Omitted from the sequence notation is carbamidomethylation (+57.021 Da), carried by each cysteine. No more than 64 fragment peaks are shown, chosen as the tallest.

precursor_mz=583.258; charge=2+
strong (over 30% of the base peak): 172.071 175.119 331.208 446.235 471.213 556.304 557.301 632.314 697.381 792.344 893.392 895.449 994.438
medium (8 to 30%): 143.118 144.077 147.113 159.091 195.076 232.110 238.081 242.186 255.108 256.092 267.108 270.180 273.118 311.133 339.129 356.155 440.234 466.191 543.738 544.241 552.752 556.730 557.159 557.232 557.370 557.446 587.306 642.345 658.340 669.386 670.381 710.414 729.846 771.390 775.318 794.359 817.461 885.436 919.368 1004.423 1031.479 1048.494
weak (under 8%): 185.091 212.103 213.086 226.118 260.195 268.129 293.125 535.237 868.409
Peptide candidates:
1. (+43.01)-QTTCWDGVR [99%]
Elemental formula: C47H72N16O17S; Calculated mass: 1164.4982 Da; Cleavages seen: 7 of 8; Taxon: Homo sapiens; Neutral mass: 1164.501 Da
Assignments:
ion	m/z
a1	144.077
imm(W)	159.091
b1	172.071
y1	175.119
b2-H2O	255.108
b2-NH3	256.092
b2	273.118
y3	331.208
b3-H2O	356.155
y4	446.235
y5	632.314
y6-NH3	775.318
y6	792.344
y7	893.392
y8	994.438

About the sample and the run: The sample is from Homo sapiens. Recorded for this sample: strain: NB4; material: cells; medium: RPMI-1640; method: label-free nanoLC-MS/MS, Q Exactive, Top10 HCD. The digest was prepared with trypsin. Note that fragmentation was by HCD.